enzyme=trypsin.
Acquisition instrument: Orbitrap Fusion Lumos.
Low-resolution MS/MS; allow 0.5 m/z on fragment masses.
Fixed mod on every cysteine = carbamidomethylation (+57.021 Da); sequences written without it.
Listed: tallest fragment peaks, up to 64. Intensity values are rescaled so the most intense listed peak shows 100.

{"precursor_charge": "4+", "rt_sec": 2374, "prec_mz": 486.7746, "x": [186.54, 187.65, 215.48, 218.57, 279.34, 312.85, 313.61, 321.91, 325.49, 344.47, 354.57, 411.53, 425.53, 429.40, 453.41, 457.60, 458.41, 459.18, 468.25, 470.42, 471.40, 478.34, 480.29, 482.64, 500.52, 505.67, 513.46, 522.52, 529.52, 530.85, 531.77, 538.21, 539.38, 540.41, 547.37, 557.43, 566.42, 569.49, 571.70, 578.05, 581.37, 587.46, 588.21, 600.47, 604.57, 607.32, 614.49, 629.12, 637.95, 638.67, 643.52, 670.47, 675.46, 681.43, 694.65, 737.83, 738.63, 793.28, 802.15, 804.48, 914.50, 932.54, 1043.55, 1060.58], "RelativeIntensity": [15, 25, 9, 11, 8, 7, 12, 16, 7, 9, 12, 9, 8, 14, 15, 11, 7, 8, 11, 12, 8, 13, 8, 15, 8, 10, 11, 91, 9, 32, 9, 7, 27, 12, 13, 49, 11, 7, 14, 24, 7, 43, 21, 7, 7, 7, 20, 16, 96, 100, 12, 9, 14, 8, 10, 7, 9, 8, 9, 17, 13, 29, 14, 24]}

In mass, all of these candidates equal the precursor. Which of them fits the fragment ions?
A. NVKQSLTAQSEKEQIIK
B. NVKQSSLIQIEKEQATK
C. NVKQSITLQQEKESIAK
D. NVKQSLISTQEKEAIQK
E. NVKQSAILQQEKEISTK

NVKQSITLQQEKESIAK, choice C. A count of matched b and y ions gives 14 for A, 10 for B, 21 for C, 18 for D and 10 for E.

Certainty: 99%
Explained peaks: {"279.34": "b5(2+)", "354.57": "y9(3+)", "470.42": "b4", "482.64": "prec-18(4+)", "530.85": "y9(2+)", "547.37": "y5", "557.43": "b5", "587.46": "y10(2+)", "637.95": "y11(2+)", "670.47": "b6", "675.46": "y6", "694.65": "y12(2+)", "737.83": "y13(2+)", "802.15": "y14(2+)", "804.48": "y7", "914.50": "y8-18", "932.54": "y8", "1043.55": "y9-17", "1060.58": "y9"}